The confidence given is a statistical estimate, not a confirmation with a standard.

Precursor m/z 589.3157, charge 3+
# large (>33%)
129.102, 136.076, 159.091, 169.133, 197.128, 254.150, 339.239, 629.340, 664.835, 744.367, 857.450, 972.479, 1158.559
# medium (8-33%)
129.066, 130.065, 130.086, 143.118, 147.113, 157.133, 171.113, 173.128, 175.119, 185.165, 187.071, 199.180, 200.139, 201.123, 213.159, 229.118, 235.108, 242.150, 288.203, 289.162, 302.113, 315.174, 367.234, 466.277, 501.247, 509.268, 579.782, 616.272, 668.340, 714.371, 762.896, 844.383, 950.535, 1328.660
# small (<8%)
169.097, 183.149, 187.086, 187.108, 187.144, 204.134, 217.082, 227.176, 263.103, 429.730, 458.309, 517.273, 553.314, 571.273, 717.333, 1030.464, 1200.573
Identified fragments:
147.11  y1 +K
466.28  y3 +YR
629.34  y4 +Y
315.17  y4²⁺
744.37  y5 +D
857.45  y6 +L
972.48  y7 +D
1158.56  y8 +W
579.78  y8²⁺
1328.66  y10 +GL
664.84  y10²⁺
714.37  y11²⁺ +V
762.90  y12²⁺ +P
129.07  b2 +AG
242.15  b3 +L
129.10  y1-H2O
130.09  y1-NH3
571.27  y8-NH3²⁺
143.12  int GL-CO
169.13  int PV-CO
171.11  int GL
197.13  int PV
201.12  int DL-CO
229.12  int DL
254.15  int PVG
302.11  int WD
367.23  int GLPV
553.31  int PVGLW
668.34  int PVGLWD
136.08  imm(Y)
159.09  imm(W)
Peptide call: AGLPVGLWDLDYYRK
Match probability: 0.99
PTMs: none; Chemical formula: C84H124N20O22; Error: +3.0 ppm; Matched intensity: 70%; Cleavages seen: 11 of 14; Measured neutral mass: 1764.925 Da; Order taken from the database: A1-G2, G6-L7, Y13-R14

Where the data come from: enzyme=trypsin. These are HCD spectra acquired on Q Exactive.